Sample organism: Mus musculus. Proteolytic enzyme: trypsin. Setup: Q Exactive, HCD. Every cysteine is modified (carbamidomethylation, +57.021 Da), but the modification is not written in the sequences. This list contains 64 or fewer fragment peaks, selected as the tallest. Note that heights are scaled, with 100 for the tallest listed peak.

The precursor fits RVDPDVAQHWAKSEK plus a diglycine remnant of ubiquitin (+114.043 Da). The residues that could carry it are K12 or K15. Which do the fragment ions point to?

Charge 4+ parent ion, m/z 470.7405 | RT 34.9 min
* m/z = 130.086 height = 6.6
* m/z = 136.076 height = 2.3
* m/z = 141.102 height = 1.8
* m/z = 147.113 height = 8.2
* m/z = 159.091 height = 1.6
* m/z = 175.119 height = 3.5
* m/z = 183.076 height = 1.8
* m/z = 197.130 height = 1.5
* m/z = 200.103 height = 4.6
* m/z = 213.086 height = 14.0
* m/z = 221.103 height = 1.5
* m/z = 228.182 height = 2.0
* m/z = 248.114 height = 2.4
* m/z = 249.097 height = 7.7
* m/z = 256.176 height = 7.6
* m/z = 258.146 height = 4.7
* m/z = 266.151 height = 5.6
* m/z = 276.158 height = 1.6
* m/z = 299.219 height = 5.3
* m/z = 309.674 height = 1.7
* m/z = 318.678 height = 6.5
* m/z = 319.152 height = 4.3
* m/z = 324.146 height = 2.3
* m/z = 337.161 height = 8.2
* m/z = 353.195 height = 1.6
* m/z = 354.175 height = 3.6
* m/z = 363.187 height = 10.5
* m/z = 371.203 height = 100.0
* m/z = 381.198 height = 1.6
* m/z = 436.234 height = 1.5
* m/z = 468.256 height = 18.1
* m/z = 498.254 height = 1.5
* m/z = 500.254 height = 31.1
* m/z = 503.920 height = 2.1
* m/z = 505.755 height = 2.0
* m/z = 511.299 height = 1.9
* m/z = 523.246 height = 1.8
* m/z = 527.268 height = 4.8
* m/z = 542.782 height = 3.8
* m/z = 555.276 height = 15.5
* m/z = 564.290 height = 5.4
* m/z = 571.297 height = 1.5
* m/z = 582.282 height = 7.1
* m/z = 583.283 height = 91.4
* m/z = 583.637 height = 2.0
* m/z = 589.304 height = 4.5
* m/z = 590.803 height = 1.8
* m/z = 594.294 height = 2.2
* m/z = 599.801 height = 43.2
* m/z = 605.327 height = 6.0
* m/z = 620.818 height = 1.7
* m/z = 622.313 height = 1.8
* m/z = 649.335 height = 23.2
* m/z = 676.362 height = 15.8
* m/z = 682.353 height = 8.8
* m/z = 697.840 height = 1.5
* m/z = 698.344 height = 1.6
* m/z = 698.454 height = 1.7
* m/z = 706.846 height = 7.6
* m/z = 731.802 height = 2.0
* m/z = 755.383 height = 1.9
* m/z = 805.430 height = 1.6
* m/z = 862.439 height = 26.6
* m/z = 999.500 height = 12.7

Supporting ion data: y1 at 147.113, y2 at 276.158 and y3 at 363.187. Fit: K12, not K15. Answer: K12 (RVDPDVAQHWAK(gg)SEK).

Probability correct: 99%
Fragment matches: 371.203: b3 | 583.283: b5 | 599.801: y9²⁺ | 500.254: y7²⁺ | 862.439: y6 | 649.335: y10²⁺ | 468.256: b4 | 676.362: y5 | 555.276: y8-H2O²⁺ | 213.086: int. DP | 999.500: y7 | 363.187: y3 | 682.353: b6 | 147.113: y1 | 337.161: int. AQH | 256.176: b2 | 706.846: y11²⁺ | 130.086: y1-NH3 | 605.327: y4 | 564.290: y8²⁺ | 258.146: y2-H2O | 200.103: int. AQ | 354.175: b3-NH3 | 324.146: int. HW | 503.920: y12³⁺ | 228.182: a2 | 755.383: y12²⁺ | 590.803: y9-H2O²⁺ | 698.344: y11-NH3²⁺ | 276.158: y2 | 159.091: immonium W | 353.195: b3-H2O | 697.840: y11-H2O²⁺